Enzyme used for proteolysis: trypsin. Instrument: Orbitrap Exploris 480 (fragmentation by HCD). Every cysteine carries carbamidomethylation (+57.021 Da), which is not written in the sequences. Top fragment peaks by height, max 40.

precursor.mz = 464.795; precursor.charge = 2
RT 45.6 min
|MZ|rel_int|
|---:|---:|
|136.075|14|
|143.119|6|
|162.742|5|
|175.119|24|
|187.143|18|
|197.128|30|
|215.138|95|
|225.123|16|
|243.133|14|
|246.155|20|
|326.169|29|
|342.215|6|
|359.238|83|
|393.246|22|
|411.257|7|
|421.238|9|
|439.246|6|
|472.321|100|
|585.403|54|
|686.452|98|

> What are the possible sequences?
  ELTLILAR, probability 0.99

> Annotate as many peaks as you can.
* 175.119 = y1+
* 215.138 = a2+
* 225.123 = b2-H2O+
* 243.133 = b2+
* 246.155 = y2+
* 326.169 = b3-H2O+
* 342.215 = y3-NH3+
* 359.238 = y3+
* 472.321 = y4+
* 585.403 = y5+
* 686.452 = y6+